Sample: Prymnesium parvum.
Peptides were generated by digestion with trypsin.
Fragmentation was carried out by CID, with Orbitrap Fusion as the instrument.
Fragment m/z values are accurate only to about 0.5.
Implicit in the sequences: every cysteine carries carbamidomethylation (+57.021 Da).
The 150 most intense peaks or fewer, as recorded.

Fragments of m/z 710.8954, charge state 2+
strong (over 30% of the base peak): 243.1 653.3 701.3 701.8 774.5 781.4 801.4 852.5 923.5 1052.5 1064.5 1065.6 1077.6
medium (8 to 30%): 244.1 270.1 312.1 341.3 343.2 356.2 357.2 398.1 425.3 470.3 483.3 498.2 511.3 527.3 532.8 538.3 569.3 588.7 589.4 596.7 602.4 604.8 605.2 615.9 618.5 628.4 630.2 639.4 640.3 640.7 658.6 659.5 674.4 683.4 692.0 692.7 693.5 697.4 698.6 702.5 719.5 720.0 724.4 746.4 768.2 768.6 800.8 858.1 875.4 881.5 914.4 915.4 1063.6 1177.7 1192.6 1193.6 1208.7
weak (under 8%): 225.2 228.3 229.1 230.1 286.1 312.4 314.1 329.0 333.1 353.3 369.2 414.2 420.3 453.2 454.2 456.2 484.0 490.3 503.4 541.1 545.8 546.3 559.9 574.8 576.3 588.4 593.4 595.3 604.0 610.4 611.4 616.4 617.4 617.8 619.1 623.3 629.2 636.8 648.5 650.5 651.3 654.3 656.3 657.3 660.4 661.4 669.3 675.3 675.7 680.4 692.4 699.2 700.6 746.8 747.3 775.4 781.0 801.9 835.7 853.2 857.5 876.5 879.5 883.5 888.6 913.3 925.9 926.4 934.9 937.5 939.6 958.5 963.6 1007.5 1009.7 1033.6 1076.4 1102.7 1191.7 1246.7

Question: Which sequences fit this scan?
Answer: VIGVEAAGADLLHR, secure

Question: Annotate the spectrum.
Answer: 312.1 = y2; 425.3 = y3; 538.3 = y4; 653.3 = y5; 724.4 = y6; 781.4 = y7; 852.5 = y8; 923.5 = y9; 1052.5 = y10; 1208.7 = y12; 604.8 = y12 2+; 270.1 = b3; 369.2 = b4; 498.2 = b5; 569.3 = b6; 697.4 = b8; 883.5 = b10; 1246.7 = b13; 341.3 = a4; 470.3 = a5; 701.8 = precursor-H2O 2+; 654.3 = y5 M+1

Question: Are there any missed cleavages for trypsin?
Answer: Zero.

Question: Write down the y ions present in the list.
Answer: y2, y3, y4, y5, y6, y7, y8, y9, y10 and y12.

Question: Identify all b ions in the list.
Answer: b3, b4, b5, b6, b8, b10 and b13.

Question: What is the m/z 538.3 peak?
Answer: The ion observed at m/z 538.3 is y4. It represents the last 4 residues (LLHR), charge 1+.